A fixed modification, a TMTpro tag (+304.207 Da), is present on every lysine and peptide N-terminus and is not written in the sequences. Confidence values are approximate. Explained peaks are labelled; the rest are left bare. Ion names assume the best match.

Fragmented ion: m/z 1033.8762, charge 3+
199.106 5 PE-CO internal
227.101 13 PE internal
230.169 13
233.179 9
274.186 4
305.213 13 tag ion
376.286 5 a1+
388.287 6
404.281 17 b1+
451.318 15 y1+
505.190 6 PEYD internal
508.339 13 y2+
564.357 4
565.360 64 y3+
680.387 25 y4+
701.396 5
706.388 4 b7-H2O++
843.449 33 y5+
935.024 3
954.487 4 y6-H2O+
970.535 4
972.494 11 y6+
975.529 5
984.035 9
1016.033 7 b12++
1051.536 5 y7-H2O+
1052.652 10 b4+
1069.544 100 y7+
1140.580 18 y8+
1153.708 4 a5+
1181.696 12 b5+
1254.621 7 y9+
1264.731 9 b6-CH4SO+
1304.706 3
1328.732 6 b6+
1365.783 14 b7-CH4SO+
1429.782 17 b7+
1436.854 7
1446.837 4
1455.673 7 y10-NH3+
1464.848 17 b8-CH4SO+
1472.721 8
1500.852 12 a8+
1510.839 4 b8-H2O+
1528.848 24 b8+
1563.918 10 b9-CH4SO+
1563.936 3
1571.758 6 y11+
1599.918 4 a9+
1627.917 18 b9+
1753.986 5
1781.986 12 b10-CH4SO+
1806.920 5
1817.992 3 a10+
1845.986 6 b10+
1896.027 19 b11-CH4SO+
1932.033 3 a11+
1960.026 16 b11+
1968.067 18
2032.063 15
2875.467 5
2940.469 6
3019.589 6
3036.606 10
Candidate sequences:
1. VSKEEM(ox)TVVW(diox)NAPEYDGGK (prob. 90%)
Modifications: oxidation on M6 and dioxidation on W10; Elemental formula: C118[13C]21H218N26[15N]6O44S; Matched intensity: 79%; Protein: Titin (Ttn, A2ASS6); Protein positions: 20196-20214; Residues the ladder does not order: S2-E4

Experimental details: Sample origin: Mus musculus. The sample: strain: C57BL/6J; genotype: wild type; mixed in run: ages 6, 15, 24 and 30 months. Protein digestion was performed with trypsin. Measured on Orbitrap Fusion Lumos.